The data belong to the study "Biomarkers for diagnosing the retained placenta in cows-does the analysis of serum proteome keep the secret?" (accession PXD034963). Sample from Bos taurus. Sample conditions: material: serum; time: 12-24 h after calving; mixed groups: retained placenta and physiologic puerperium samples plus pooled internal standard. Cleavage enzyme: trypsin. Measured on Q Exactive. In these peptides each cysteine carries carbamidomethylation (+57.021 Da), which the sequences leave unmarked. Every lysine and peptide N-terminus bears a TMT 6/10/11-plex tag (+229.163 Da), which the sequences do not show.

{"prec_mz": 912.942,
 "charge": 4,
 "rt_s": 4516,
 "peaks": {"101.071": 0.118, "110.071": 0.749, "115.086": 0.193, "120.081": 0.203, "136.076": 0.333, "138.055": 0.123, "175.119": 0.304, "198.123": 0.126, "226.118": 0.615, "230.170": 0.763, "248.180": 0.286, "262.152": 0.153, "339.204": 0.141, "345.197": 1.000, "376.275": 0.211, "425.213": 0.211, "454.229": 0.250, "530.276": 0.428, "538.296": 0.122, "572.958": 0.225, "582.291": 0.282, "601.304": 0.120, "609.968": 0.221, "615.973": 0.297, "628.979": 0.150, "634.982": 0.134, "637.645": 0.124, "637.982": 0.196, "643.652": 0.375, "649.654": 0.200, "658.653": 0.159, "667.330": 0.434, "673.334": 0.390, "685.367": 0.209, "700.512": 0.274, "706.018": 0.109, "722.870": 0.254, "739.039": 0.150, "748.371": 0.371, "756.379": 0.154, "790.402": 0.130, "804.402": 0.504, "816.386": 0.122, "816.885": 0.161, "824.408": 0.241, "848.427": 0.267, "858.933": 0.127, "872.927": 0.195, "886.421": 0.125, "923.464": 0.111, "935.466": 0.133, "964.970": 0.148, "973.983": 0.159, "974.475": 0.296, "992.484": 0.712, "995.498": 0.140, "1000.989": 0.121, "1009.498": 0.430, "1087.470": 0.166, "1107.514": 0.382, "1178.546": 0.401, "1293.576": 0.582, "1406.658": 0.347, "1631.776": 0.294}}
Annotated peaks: y1 (175.119); y2 (262.152); y3 (425.213); y4 (538.296); y5 (685.367); y6 (848.427); y7 (935.466); y8 (992.484); y9 (1107.514); y10 (1178.546); y11 (1293.576); y12 (1406.658); y14 (1631.776); y14 2+ (816.386); b1 (345.197); b3 (530.276); b5 (756.379); b8 (1087.470); b9 2+ (722.870); b10 2+ (804.402); b11 2+ (872.927); b11 3+ (582.291); b12 2+ (923.464); b12 3+ (615.973); b13 2+ (973.983); b13 3+ (649.654); b14 2+ (1009.498); b14 3+ (673.334); b16 3+ (748.371); b18 3+ (824.408); b20 3+ (886.421); y8-H2O (974.475); b13-H2O 2+ (964.970); b14-NH3 2+ (1000.989); int. QP-CO (198.123); int. QP (226.118); int. PQL (339.204); int. PQLD (454.229); imm. Q (101.071); imm. H (110.071); imm. F (120.081); imm. Y (136.076); cleaved tag (230.170); y14 2+ iso1 (816.885)
Putative IDs:
* N[Deamidated]GQPESEDKYHTTAPQLDADGSYFLYSR (confident)
PTMs: deamidation on N1
Intensity explained: 78%
Order not fixed by the main ion series: G2-Q3, P4-E5, S6-D8, P15-Q16